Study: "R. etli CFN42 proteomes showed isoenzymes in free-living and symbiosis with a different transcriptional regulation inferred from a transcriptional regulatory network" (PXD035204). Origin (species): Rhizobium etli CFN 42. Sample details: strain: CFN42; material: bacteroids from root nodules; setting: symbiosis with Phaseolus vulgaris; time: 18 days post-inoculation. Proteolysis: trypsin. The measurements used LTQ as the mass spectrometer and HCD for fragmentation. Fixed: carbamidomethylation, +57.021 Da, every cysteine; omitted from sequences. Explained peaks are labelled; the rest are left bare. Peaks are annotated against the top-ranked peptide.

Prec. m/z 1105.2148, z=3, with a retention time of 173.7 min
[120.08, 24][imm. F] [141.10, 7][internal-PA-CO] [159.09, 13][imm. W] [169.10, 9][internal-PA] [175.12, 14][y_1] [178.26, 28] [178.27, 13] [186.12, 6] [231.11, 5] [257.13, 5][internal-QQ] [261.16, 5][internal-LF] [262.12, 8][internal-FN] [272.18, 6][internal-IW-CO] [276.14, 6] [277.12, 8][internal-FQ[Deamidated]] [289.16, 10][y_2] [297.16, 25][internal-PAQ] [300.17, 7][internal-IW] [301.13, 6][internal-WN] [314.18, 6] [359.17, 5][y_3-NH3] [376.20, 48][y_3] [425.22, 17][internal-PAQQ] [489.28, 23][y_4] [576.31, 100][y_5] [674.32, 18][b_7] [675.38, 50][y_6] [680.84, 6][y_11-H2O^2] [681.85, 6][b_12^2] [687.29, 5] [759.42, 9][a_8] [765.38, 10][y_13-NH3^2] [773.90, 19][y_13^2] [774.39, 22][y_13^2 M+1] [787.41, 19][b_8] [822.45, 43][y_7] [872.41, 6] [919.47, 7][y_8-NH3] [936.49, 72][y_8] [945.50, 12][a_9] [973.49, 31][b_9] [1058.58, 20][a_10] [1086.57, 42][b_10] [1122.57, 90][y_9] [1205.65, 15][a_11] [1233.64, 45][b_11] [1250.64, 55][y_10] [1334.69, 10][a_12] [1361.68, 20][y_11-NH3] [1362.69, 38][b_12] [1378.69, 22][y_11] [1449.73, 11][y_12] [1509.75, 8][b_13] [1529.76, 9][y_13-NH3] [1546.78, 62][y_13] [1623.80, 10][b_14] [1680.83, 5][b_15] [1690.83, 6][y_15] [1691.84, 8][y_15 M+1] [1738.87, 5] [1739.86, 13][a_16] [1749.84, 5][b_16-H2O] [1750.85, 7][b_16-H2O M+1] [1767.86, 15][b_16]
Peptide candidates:
- GTSTGNRIWLFQ[Deamidated]FNGSPAQQWNFVSLSNR: 99%
Modified residues: deamidation on Q12 | Formula: C149H217N43O44 | Intensity explained: 94% | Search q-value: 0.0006 | Organism: Rhizobium etli | Neutral mass: 3312.623 Da | Residues whose order the peaks leave open: G1-R7